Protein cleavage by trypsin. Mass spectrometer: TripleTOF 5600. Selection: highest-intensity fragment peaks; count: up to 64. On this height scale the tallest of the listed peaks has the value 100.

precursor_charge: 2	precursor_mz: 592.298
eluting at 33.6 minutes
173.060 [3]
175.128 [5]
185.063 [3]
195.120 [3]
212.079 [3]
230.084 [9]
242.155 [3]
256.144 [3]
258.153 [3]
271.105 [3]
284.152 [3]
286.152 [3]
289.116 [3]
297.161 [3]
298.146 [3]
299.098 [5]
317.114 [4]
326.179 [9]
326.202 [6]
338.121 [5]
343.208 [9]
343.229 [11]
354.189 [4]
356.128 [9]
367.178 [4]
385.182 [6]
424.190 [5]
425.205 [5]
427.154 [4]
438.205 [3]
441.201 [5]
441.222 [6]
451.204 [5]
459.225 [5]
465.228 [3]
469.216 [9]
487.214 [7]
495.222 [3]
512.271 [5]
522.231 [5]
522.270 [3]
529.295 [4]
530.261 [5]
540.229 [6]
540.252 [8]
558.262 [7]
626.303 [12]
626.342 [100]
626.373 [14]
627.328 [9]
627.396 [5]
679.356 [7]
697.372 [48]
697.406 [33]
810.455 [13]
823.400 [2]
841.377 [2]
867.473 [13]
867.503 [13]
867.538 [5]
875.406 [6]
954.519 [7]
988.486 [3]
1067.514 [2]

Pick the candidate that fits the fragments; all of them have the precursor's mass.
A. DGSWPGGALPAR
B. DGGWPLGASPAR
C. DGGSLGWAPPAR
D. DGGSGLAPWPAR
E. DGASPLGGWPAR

Selected: D, DGGSGLAPWPAR. b and y ions that find a matching peak: 3 for A, 6 for B, 9 for C, 13 for D and 4 for E.

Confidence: near certain
Peak assignments: 626.342 = y5, 697.372 = y6, 867.473 = y8, 810.455 = y7, 469.216 = b6-H2O, 326.179 = y3-NH3, 230.084 = b3, 343.208 = y3, 356.128 = b5-H2O, 540.252 = b7-H2O, 558.262 = b7, 487.214 = b6, 954.519 = y9, 299.098 = b4-H2O, 459.225 = a6, 512.271 = y4-NH3, 530.261 = a7, 529.295 = y4, 317.114 = b4, 173.060 = b2, 289.116 = a4, 823.400 = b9-H2O, 841.377 = b9